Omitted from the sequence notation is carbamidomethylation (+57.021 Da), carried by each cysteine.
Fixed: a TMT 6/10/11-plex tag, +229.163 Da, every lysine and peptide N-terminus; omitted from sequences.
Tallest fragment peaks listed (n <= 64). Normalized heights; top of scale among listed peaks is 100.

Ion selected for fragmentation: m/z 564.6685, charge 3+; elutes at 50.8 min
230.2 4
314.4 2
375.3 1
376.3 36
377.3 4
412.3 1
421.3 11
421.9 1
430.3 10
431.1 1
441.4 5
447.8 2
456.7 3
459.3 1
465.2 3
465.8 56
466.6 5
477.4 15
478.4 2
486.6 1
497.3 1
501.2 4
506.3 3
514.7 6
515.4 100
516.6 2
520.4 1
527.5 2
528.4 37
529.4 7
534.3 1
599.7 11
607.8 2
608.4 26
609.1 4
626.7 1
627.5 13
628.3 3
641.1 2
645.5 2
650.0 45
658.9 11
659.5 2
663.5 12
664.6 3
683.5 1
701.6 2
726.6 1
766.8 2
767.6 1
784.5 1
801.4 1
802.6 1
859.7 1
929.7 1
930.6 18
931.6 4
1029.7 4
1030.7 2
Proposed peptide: IADATTGAVVSTK (confidence 99%)
Elemental formula: C68[13C]8H132N16[15N]2O24; Precursor error: -2.0 ppm; Cleavages seen: 5 of 12; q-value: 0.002; Species: Pelagomonas calceolata; Order taken from the database: I1-G7, V10-S11
Assignments: 376.3 (y1), 477.4 (y2), 663.5 (y4), 430.3 (b7^2), 930.6 (b8), 465.8 (b8^2), 1029.7 (b9), 515.4 (b9^2), 608.4 (b11^2), 658.9 (b12^2), 421.3 (b7-H2O^2), 506.3 (b9-H2O^2), 599.7 (b11-H2O^2), 650.0 (b12-H2O^2), 377.3 (y1+i), 478.4 (y2+i), 664.6 (y4+i), 931.6 (b8+i), 1030.7 (b9+i)

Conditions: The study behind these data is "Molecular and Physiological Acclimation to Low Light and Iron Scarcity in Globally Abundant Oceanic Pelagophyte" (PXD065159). Species sampled: Pelagomonas calceolata. Conditions of this sample: strain: CCMP1756; material: cells; medium: Aquil synthetic seawater; mixed conditions: iron replete, deplete and resupply at high and low light, day and night, plus pooled reference; fraction: 10. The protease used was trypsin. Acquired on LTQ Orbitrap Velos with CID. Expect fragment mass errors of up to 0.5 m/z.